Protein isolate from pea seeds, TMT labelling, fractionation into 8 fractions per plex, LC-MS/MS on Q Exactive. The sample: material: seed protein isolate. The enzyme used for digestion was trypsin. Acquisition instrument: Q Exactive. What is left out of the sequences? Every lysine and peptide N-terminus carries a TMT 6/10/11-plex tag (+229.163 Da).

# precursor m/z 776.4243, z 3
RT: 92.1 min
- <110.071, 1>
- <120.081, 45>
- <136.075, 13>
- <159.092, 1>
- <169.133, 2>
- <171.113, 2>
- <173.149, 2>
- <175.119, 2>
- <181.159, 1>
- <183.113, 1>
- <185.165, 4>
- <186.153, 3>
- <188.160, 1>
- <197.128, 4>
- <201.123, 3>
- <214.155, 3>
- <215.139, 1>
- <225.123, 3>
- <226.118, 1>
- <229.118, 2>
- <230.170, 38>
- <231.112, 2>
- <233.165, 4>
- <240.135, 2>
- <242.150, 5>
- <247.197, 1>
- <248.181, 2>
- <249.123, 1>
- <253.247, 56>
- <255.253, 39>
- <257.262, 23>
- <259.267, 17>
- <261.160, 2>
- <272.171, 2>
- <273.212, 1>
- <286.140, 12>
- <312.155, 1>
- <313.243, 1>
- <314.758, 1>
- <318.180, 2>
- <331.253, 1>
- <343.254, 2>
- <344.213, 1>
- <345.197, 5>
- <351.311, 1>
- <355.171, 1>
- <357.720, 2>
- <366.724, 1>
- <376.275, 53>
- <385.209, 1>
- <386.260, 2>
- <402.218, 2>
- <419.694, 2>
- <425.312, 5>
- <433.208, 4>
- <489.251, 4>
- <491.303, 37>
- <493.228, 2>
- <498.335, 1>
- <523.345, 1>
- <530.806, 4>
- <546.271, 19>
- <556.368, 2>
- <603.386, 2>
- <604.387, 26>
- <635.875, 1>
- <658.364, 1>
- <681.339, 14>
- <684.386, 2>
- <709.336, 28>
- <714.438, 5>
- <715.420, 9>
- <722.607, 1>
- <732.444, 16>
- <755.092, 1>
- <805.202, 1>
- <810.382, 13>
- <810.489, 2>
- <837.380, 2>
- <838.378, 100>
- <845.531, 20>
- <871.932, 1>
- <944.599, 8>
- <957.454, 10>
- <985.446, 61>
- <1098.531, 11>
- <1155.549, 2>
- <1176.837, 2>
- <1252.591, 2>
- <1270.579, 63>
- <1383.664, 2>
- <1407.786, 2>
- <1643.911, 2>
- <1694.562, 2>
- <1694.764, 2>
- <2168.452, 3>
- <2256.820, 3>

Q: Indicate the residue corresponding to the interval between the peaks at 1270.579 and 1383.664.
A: The residue matching the gap of 113.085 is leucine or isoleucine (L/I), residue mass 113.084.

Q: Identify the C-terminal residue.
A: Lysine, i.e. K.

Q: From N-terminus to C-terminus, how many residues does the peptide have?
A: Residues: 17.

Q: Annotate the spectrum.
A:
y1 +K	376.275
y2 +D	491.303
y3 +L	604.387
y4 +Q	732.444
y4++	366.724
y5 +L	845.531
y6 +V	944.599
b1 +D	345.197
b2 +G	402.218
b3 +S	489.251
b4 +G	546.271
b5 +Y	709.336
b6 +E	838.378
b7 +F	985.446
b8 +L	1098.531
b9 +G	1155.549
b10 +D	1270.579
b11 +I	1383.664
y4-H2O	714.438
y4-NH3	715.420
y4-H2O++	357.720
a5	681.339
a6	810.382
a7	957.454
LG internal	171.113
DI-CO internal	201.123
LQ-CO internal	214.155
DI internal	229.118
FL-CO internal	233.165
LQ internal	242.150
FL internal	261.160
LGD internal	286.140
FLG internal	318.180
GDIV internal	385.209
FLGD internal	433.208
immonium F	120.081
immonium Y	136.075
cleaved tag	230.170

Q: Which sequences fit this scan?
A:
* DGSGYEFLGDIVLQLDK | 99%

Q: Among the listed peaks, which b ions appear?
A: b1, b2, b3, b4, b5, b6, b7, b8, b9, b10 and b11.